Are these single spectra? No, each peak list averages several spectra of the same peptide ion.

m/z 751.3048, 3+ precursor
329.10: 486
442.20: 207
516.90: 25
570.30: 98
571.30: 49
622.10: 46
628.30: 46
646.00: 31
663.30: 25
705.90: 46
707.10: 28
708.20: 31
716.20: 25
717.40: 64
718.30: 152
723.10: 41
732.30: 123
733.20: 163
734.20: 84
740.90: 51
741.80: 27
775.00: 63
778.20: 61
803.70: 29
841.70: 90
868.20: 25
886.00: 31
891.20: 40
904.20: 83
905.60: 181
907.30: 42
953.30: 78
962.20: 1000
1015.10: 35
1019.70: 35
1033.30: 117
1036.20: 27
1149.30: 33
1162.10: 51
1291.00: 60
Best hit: EEEEEEEEEEDEFQIPGR
Conf.: 0.99
Also possible: none in contention
PTMs: none | Chemical formula: C92H134N22O44 | Calculated monoisotopic mass: 2250.8924 Da | Intensity explained: 64% | Bond coverage: 8 of 17
Labelled peaks: 329.10 -> y3, 442.20 -> y4, 570.30 -> y5, 571.30 -> y5 iso1, 717.40 -> y6, 803.70 -> y13 2+, 841.70 -> b13 2+, 868.20 -> y14 2+, 904.20 -> b7, 905.60 -> b14 2+, 953.30 -> b15-H2O 2+, 962.20 -> b15 2+, 1033.30 -> b8

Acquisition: Taxonomy: Rattus norvegicus. Fragmentation by CID. MS2 resolution: low (0.5 m/z tolerance).